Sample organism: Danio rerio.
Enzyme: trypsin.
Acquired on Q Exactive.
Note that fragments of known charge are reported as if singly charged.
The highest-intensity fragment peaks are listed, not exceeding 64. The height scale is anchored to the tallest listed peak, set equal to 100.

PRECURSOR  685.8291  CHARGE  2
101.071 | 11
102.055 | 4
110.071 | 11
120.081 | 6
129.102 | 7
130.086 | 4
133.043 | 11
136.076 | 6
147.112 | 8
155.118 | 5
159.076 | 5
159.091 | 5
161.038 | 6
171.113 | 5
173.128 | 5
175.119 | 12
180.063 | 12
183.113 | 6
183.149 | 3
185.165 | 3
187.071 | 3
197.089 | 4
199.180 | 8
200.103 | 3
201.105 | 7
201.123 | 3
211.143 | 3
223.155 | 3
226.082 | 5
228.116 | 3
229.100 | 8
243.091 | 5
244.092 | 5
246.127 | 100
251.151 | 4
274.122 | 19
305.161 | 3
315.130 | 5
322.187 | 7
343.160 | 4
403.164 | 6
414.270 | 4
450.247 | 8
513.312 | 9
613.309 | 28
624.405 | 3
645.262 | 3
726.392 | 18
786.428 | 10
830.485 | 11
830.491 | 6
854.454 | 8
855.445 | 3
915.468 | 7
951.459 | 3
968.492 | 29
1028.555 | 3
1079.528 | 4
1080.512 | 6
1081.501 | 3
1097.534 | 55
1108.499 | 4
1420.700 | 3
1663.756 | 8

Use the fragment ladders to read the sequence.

The precursor has m/z 685.8291 and charge 2+, which gives a neutral mass of 1369.644 Da.

We read the y series from the C-terminus, starting from water plus a proton (19.018):
y1 175.119: +156.101 = R
y2 322.187: +147.068 = F
y3 450.247: +128.060 = Q
y4 613.309: +163.062 = Y
y5 726.392: +113.083 = L/I
y6 854.454: +128.062 = Q
y7 968.492: +114.038 = N
y8 1097.534: +129.042 = E
The last y ion falls 273.12 short of MH+, which corresponds to a gap that may be C(+57.02) + L/I, or S + W (this step gives no order)

Take a proton (1.007) as the start and read the b series from the N-terminus:
b2 274.122: +273.115 = a gap that may be C(+57.02) + L/I, or S + W (this step gives no order)
b3 403.164: +129.042 = E
b5 645.262: +242.098 = a gap that may be N + Q (this step gives no order)

That gives {273.115}ENQLYQFR; these steps do not settle the rest. Leu and Ile weigh the same, so both are written L.

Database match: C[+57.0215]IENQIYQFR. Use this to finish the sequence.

The gap of 273.115 is C[+57.0215]I, calculated 273.115.
Its calculated mass is 1369.645 Da, and the precursor gives 1369.644.

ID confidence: very strong, 99%
Fragment assignments: immonium Q 101.071, immonium E 102.055, immonium F 120.081, a1 133.043, immonium Y 136.076, y1 175.119, internal-EN-H2O 226.082, internal-EN 244.092, a2 246.127, b2 274.122, y2-NH3 305.161, y2 322.187, b3 403.164, y3 450.247, y4 613.309, b5 645.262, y5 726.392, y6 854.454, y7-NH3 951.459, y7 968.492, y8-H2O 1079.528, y8-NH3 1080.512, y8 1097.534